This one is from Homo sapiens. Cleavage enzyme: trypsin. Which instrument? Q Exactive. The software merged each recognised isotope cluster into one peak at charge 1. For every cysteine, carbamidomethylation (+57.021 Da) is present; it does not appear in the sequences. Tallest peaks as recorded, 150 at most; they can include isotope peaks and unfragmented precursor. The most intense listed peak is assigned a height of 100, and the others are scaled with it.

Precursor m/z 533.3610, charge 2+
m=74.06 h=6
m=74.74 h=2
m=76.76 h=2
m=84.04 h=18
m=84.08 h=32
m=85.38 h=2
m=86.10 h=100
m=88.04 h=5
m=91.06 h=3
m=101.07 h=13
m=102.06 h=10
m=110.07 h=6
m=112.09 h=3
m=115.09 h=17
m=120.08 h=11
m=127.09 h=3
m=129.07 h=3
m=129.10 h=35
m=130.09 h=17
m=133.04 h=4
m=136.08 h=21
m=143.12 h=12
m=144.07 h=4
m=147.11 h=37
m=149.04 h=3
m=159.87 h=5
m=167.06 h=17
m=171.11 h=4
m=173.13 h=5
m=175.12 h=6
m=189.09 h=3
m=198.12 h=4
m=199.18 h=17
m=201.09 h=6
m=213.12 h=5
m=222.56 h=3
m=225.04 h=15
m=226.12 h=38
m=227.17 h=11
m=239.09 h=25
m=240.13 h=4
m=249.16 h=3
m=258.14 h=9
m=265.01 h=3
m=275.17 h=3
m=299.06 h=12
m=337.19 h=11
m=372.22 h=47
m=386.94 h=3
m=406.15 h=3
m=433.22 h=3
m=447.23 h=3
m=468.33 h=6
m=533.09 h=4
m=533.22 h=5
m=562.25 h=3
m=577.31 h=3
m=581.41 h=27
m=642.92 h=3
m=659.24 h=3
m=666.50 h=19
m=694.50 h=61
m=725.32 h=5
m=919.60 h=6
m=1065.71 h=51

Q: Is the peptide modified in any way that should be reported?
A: No, none.

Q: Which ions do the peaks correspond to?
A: {"147.11": "y(1) +K", "275.17": "y(2) +Q", "372.22": "y(3) +P", "468.33": "b(4)", "581.41": "b(5) +L", "694.50": "b(6) +L", "919.60": "b(8) +PQ", "129.10": "y(1)-18", "130.09": "y(1)-17", "258.14": "y(2)-17", "666.50": "a(6)", "1065.71": "precursor", "84.04": "immonium Q-17", "84.08": "immonium K-17", "86.10": "immonium L/I", "101.07": "immonium Q", "112.09": "immonium R-17"}

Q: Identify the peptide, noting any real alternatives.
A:
- RVIVLLPQK (confident, 98%)

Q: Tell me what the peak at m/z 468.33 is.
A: m/z 468.33 is identified as b(4), representing the first 4 residues (RVIV), charge 1+.

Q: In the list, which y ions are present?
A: y1, y2 and y3.

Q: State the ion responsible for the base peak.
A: The signal at m/z 86.10 corresponds to immonium L/I, namely the immonium ion of leucine or isoleucine.